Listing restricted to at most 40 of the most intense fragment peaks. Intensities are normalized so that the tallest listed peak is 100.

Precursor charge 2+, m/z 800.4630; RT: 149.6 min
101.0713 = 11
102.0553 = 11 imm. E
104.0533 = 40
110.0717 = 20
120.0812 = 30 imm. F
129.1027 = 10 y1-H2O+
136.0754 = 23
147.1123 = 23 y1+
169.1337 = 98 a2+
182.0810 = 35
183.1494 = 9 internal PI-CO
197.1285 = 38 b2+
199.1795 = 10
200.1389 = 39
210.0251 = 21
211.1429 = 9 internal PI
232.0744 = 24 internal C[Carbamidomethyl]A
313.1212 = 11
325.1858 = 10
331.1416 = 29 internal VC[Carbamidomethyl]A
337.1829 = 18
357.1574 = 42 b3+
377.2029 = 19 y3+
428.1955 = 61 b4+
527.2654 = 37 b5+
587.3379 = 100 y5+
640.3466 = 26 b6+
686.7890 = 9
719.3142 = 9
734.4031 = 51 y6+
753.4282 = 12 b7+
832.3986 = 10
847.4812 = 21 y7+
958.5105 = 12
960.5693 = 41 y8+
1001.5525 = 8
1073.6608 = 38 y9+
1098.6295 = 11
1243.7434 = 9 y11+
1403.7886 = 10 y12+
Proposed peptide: PVC[Carbamidomethyl]AVLLLFPITEK
ID confidence: probable, 90%
Mods: carbamidomethylation on C3
Molecular formula: C76H126N16O19S
Precursor error: +0.5 ppm
Share of listed intensity explained: 72%
Precursor neutral mass: 1598.911 Da
Stretches of unproven order: P1-V2, P10-I11, T12-E13

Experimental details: Material from Homo sapiens was analysed. Conditions of this sample: strain: U2OS; material: cells. Protease: trypsin. Measured on Q Exactive.